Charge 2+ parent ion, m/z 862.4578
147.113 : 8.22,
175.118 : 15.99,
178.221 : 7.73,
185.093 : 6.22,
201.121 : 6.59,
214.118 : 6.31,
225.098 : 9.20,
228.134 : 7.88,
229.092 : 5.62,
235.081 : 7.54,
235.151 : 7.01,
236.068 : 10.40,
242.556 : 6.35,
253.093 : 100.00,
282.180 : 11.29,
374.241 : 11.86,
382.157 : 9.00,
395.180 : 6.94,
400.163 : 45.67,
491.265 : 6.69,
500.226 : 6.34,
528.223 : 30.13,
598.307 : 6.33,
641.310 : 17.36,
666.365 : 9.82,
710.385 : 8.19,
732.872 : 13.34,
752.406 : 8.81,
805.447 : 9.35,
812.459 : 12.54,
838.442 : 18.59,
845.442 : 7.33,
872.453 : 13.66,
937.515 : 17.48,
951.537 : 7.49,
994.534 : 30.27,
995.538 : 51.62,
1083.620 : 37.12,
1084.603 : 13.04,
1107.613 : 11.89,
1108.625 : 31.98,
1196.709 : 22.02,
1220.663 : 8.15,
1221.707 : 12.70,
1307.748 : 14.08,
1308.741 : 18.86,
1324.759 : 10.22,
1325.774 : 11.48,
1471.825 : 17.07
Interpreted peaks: 147.113 y1+, 374.241 y3+, 812.459 y7+, 1083.620 y10+, 1196.709 y11+, 1324.759 y12+, 1471.825 y13+, 253.093 b2+, 400.163 b3+, 528.223 b4+, 641.310 b5+, 732.872 b13++, 1307.748 y12-NH3+, 235.081 b2-H2O+, 382.157 b3-H2O+, 225.098 a2+, 500.226 a4+, 228.134 internal LN, 1308.741 y12-NH3+ isotope
Sequence: DHFQLGTLSHTLNIK - 99%
Mods: none; Elemental formula: C77H122N22O23; Calculated monoisotopic mass: 1722.9053 Da; Bonds covered: 8 of 14; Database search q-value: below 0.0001; Source protein: AP-3 complex subunit beta-1 (AP3B1, O00203); Observed mass: 1722.901 Da; Residues whose order the peaks leave open: D1-H2, G6-L8, S9-L12

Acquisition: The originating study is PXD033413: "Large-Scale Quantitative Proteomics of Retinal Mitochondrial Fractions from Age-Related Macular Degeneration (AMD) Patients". The material is from Homo sapiens. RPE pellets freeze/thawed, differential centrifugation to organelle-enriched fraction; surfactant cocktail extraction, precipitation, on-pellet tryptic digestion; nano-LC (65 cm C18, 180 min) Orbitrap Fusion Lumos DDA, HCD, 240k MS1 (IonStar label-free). Recorded for this sample: material: retinal pigment epithelium, organelle-enriched fraction; clinical group: no AMD (Minnesota Grading System stage 1). Peptides were produced with trypsin as the protease. Instrument = Orbitrap Fusion Lumos.